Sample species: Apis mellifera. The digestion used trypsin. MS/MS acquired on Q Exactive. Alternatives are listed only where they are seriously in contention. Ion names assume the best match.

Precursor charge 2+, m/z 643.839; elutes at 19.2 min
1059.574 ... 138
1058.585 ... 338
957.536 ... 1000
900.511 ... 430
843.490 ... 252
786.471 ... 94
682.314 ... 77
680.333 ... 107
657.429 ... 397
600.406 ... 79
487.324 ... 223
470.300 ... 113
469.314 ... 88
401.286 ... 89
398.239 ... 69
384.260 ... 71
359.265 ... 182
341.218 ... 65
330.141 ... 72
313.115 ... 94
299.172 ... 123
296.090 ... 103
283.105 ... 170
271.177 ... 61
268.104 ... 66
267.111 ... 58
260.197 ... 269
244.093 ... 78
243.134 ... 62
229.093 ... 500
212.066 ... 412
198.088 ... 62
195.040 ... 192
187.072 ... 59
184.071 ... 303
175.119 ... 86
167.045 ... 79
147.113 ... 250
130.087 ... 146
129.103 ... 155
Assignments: 129.103 = y1-H2O; 130.087 = y1-NH3; 147.113 = y1; 187.072 = internal-GE; 212.066 = b2-NH3; 229.093 = b2; 244.093 = internal-GGE; 260.197 = y2; 299.172 = internal-GIQ; 313.115 = b3-NH3; 330.141 = b3; 341.218 = internal-IQV; 359.265 = y3; 398.239 = internal-GIQV; 469.314 = y4-H2O; 470.300 = y4-NH3; 487.324 = y4; 600.406 = y5; 657.429 = y6; 786.471 = y7; 843.490 = y8; 900.511 = y9; 957.536 = y10; 1058.585 = y11
Leading candidate: NNTGGGEGIQVLK (confidence 99%)
Intensity explained: 76% | Bonds covered: 11 of 12 | Order not shown by the fragments: none